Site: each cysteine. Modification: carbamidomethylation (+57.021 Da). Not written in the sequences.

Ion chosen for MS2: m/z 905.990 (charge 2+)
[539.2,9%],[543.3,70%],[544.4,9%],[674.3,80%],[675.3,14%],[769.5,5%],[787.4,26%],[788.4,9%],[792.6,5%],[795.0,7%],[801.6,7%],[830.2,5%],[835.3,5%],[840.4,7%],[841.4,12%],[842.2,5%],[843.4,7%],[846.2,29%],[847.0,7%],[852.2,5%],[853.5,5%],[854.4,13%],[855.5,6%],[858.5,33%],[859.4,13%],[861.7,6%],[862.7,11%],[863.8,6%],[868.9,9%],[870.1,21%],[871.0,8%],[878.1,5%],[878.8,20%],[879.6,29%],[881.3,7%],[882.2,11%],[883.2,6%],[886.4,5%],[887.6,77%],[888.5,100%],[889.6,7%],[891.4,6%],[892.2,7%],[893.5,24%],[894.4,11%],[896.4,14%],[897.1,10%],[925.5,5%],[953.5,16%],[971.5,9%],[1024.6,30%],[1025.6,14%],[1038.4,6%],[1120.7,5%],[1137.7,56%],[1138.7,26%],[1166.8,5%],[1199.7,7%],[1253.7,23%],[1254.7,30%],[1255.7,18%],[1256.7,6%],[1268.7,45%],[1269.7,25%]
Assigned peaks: y5 (543.3), y6 +M (674.3), y7 +L (787.4), y8 +A (858.5), y9 +L (971.5), y11 +EV (1199.7), b10 (953.5), b11 +A (1024.6), b12 +L (1137.7), b13 +M (1268.7), y7-H2O (769.5), a10 (925.5), y8-NH3 or y17²⁺ (841.4), y5 13C (544.4), y6 13C (675.3), y7 13C (788.4), y8 13C (859.4), b11 13C (1025.6), b12 13C (1138.7), b13 13C (1269.7)
Sequences that fit:
1. EAAVAAVEVLALMPAAER, probability 0.90
Elemental formula: C79H135N21O25S
Calculated mass: 1809.9659 Da
Share of listed intensity explained: 45%
Neutral mass: 1809.965 Da
Order taken from the database: E1-V7, E8-V9, P14-R18

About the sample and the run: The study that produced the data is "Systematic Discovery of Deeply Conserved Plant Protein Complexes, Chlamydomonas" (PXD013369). Taxonomy: Chlamydomonas reinhardtii. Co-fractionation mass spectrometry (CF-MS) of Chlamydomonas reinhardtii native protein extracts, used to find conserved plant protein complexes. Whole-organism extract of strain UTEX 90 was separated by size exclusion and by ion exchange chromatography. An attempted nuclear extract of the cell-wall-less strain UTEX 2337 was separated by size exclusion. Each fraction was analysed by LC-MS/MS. Sample conditions: run type: fraction series; strain: UTEX 2337 (cell wall-less); material: whole cells; extract: nuclear extract (CelLytic PN kit); method: size exclusion fractionation (BioSep-SEC-s4000), Orbitrap Fusion; fraction: 14. Peptides were generated by digestion with trypsin. Fragment tolerance: 0.5 m/z.